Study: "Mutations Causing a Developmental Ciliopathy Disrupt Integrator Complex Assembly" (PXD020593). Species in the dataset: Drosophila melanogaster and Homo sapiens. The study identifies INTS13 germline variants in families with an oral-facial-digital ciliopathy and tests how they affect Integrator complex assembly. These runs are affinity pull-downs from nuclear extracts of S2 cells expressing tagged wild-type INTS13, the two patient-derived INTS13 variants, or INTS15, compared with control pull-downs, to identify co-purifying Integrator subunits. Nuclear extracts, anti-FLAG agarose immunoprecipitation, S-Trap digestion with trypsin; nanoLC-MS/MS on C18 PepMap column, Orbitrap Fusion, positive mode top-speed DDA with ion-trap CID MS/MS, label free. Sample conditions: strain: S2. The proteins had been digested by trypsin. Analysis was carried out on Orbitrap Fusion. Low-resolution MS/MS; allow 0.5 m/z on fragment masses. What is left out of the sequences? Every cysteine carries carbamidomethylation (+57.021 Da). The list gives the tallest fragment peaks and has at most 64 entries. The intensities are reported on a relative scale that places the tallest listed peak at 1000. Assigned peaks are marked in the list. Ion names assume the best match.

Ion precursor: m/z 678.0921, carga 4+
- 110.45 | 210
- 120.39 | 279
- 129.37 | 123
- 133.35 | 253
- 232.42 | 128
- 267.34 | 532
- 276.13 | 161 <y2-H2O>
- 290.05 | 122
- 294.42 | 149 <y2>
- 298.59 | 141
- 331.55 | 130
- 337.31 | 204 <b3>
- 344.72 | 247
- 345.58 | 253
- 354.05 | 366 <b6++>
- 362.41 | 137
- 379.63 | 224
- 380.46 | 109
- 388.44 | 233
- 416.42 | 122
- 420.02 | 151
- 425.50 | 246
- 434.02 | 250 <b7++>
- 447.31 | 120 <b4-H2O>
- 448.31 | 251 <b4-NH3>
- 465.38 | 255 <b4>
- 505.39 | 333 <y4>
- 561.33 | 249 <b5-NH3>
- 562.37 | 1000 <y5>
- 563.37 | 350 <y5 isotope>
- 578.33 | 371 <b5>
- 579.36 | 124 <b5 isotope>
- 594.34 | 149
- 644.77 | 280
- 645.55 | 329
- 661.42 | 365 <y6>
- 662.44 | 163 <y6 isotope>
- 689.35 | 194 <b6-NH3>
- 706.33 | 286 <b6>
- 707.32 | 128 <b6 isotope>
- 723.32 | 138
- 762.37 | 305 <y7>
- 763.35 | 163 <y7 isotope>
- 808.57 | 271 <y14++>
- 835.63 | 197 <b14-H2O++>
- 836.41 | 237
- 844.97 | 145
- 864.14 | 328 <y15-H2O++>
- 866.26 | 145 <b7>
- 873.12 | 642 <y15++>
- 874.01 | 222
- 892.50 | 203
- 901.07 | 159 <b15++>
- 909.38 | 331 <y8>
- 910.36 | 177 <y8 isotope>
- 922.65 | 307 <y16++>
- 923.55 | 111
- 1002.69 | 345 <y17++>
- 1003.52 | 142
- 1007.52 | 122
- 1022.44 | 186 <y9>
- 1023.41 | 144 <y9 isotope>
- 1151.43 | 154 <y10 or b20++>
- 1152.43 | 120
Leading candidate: QAHQIQCVEDLVHEIFTVGPNFK (confidence 99%)
PTMs: only the fixed ones; Calculated monoisotopic mass: 2708.3381 Da; Mass error: +0.5 ppm; Explained intensity: 61%; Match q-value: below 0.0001; Protein's organism: Drosophila melanogaster; Measured neutral mass: 2708.339 Da; Residues the ladder does not order: Q1-H3, D10-E14, P20-N21, F22-K23